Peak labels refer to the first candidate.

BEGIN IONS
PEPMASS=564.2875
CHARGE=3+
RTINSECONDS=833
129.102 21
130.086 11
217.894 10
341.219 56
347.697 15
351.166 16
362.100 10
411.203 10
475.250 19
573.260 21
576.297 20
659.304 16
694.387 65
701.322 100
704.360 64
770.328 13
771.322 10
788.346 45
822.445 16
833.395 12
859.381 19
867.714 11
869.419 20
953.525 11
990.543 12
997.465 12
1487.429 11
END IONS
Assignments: 341.219 y3; 694.387 y6; 347.697 y6^2+; 822.445 y7; 990.543 y9; 573.260 b5; 701.322 b6; 351.166 b6^2+; 869.419 b8; 997.465 b9; 129.102 y1-H2O; 130.086 y1-NH3
Match: ARSEEQPAQPQQPPK
Est. probability: 0.90
Other candidates: none found
Mods: none
Elemental formula: C71H115N23O25
Calculated mass: 1689.8434 Da
Mass error: -1.6 ppm
Share of listed intensity explained: 57%
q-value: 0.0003
Organism: Mus musculus
Neutral mass: 1689.841 Da
Probably mixed in: KESGEGAEAEGATAEGAK [z=3] - 475.250 y5; 576.297 y6; 659.304 b7; 704.360 y8; 788.346 b8; 833.395 y9; 859.381 b9

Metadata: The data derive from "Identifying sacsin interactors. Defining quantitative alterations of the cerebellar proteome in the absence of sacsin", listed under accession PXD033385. Species in the dataset: Homo sapiens and Mus musculus. Experimental condition: strain: C57BL/6; material: cerebellum; genotype: wild type; extract: whole tissue lysate (8 M urea); method: Orbitrap Exploris 480. Protein digestion was performed with trypsin. Fragmentation | HCD.